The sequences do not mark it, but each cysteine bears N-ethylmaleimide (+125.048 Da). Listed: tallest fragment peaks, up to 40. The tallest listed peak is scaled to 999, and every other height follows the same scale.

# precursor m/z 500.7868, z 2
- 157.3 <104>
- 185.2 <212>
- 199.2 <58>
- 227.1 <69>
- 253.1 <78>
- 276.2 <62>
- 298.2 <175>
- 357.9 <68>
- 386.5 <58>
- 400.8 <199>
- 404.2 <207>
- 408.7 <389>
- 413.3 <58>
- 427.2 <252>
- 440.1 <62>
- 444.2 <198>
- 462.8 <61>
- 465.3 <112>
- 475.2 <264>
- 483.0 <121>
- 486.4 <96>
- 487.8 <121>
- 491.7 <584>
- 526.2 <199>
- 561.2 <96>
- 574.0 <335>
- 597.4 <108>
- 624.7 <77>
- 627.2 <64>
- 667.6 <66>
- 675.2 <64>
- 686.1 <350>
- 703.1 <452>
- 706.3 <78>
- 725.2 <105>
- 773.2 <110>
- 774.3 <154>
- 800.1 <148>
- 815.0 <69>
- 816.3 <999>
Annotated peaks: 276.2 -> y2 +EK | 404.2 -> y3 +Q | 475.2 -> y4 +A | 574.0 -> y5 +V | 703.1 -> y6 +E | 816.3 -> y7 +L | 408.7 -> y7++ | 465.3 -> y8++ +L | 185.2 -> b2 +AL | 298.2 -> b3 +L | 427.2 -> b4 +E | 526.2 -> b5 +V | 597.4 -> b6 +A | 725.2 -> b7 +Q | 157.3 -> a2 | 491.7 -> prec-H2O++
Peptide: ALLEVAQEK, 99%
Modifications: none
Theoretical neutral mass: 999.5601 Da
Explained intensity: 64%
Cleavages seen: 7 of 8
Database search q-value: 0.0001
Order taken from the database: E8-K9

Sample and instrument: The proteins were cleaved with trypsin. Spectra from Orbitrap Fusion Lumos, fragmentation method CID. Fragment m/z values are accurate only to about 0.5.